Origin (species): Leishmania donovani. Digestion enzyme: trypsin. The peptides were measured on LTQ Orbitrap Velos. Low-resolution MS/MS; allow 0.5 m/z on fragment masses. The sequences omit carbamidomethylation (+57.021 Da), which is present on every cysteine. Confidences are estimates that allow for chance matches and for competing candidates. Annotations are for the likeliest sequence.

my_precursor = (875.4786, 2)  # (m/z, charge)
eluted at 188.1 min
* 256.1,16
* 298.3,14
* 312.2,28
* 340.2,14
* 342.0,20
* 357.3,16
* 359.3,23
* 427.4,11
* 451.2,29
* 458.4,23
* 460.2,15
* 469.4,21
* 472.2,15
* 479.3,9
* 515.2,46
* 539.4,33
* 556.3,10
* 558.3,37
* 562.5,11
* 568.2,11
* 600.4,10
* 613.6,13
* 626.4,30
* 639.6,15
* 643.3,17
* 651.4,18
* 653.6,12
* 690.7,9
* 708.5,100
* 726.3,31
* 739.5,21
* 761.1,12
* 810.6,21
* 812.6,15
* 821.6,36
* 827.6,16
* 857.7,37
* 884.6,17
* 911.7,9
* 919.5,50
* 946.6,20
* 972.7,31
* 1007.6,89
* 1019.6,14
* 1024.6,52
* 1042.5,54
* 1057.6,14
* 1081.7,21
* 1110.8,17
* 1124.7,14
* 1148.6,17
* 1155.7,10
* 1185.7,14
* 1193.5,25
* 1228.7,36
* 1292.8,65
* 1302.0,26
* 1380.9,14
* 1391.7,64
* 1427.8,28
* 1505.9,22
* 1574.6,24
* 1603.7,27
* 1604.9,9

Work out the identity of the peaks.
651.4 → y5
708.5 → y6 +G
821.6 → y7 +L
1007.6 → y9 +SV
1193.5 → y10 +W
1292.8 → y11 +V
458.4 → b5
1042.5 → b10
1228.7 → b12 +GE
539.4 → b6-H2O
1024.6 → b10-H2O
1081.7 → b11-H2O
359.3 → y3 or b4
1391.7 → b13 or y12

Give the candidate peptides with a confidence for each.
{"TDAAVVWSVLGEYLVK": 0.99}

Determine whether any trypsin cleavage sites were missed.
No site was missed.

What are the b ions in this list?
b5, b10 and b12.